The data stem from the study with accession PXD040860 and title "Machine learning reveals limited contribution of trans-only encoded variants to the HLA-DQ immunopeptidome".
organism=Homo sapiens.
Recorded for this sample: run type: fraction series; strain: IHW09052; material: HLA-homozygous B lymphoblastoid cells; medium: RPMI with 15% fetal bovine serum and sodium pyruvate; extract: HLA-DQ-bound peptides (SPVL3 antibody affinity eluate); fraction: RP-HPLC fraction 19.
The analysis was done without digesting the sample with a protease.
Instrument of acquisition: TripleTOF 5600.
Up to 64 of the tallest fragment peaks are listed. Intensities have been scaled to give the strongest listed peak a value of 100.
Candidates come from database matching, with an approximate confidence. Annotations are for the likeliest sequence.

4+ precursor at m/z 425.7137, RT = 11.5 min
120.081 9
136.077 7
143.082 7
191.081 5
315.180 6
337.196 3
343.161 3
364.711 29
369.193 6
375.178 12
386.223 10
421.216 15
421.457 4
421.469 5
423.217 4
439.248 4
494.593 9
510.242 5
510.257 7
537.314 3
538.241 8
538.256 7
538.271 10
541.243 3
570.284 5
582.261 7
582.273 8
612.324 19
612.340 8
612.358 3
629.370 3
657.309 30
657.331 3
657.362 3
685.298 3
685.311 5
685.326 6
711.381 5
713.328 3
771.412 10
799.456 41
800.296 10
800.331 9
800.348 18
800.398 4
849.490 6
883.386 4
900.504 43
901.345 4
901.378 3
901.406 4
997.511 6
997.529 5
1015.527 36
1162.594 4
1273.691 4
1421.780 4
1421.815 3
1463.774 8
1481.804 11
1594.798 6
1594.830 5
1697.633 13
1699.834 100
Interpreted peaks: {"p": 1699.834, "y9": 900.504, "y8": 799.456, "y10": 1015.527, "y7++": 364.711, "y6-NH3": 612.324, "b6": 800.348, "p-H2O++++": 421.216, "b3": 375.178, "y14+++": 538.271, "y13+++": 494.593, "Imm-F": 120.081, "y13-H2O": 1463.774, "b4": 538.241, "Imm-Y": 136.077, "y14-H2O": 1594.798, "y10-H2O": 997.511, "y6++": 315.180, "y4-NH3": 369.193, "y7-NH3": 711.381, "b5": 685.311, "p-H2O++++ M+1": 421.469, "y11": 1162.594, "p-NH3++++": 421.457, "b7-H2O": 883.386, "b7": 901.378, "b5++": 343.161}
Suggested sequence: SMRYFDTAVSRPGRG - secure, 99%
Formula: C72H114N24O22S | Monoisotopic mass: 1698.8260 Da | Error: -0.2 ppm | Explained intensity: 65% | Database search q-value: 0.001 | Protein: HLA class I histocompatibility antigen, C alpha chain (HLA-C, P10321) | Position in protein: 28-42 | Organism: Homo sapiens | Measured neutral mass: 1698.826 Da | Order not shown by the fragments: S10-G15